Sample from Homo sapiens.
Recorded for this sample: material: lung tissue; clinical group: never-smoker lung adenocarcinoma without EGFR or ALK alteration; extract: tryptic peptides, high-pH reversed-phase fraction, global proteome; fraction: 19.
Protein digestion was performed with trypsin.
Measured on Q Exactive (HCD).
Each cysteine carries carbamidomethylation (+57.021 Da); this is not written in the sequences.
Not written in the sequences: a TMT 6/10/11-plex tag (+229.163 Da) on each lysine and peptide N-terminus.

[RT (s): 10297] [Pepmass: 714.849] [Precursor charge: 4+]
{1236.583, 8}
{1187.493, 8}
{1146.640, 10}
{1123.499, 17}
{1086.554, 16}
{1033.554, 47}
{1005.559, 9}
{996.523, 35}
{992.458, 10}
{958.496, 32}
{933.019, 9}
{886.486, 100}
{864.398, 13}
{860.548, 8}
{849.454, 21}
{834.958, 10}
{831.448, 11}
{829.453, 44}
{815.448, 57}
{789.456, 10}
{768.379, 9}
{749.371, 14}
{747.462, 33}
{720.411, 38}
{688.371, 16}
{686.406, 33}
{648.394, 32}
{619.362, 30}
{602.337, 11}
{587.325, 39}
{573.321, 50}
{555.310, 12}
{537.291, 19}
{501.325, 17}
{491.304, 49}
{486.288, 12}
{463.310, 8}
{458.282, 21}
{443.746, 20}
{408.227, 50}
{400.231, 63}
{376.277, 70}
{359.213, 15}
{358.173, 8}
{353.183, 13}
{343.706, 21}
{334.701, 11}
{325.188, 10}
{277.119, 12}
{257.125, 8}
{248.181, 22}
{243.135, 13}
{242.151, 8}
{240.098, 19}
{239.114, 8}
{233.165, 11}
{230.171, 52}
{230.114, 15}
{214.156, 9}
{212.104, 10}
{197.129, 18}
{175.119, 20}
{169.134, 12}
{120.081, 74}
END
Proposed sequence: EVEELEQLTQQLMQDM(ox)EHPQR, probability 65%; else EVEELEQLTQQLM(ox)QDMEHPQR, probability 35%
Localization is not certain.
Protein match: Zyxin (ZYX, Q15942); Location: 355-375
Ions assigned (top candidate):
400.231,y3
230.171,whole tag
829.453,b5
587.325,b3
958.496,b6
458.282,b2
175.119,y1
537.291,y4
1123.499,y9-CH4SO
1086.554,b7
359.213,b1
749.371,y6-CH4SO
864.398,y7-CH4SO
992.458,y8-CH4SO
1187.493,y9
1236.583,y10-CH4SO